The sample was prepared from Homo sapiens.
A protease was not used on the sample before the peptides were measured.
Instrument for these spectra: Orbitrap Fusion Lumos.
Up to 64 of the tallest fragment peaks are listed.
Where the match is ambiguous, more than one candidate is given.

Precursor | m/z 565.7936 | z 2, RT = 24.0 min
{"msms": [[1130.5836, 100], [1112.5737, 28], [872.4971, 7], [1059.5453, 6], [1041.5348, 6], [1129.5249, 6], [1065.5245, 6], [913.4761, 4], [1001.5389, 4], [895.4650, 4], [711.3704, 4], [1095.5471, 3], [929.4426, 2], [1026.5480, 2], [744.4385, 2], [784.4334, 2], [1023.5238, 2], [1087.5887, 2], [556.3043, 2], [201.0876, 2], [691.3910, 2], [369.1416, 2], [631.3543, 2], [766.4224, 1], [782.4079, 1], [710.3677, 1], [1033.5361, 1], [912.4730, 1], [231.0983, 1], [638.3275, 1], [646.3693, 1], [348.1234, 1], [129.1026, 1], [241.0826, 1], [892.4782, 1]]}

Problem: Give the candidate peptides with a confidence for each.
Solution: EEQLRKEQA [99%]

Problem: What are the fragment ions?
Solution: y2-NH3 = 201.0876; a2 = 231.0983; b2-H2O = 241.0826; b3-H2O = 369.1416; y5 = 631.3543; b5-H2O = 638.3275; y6 = 744.4385; b6-H2O = 766.4224; b6 = 784.4334; y7 = 872.4971; b7-H2O = 895.4650; b7 = 913.4761; y8 = 1001.5389; b8-H2O = 1023.5238; b8 = 1041.5348; parent = 1130.5836

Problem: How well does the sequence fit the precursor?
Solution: Compared with the calculated m/z (565.7937), the error amounts to -0.1 ppm.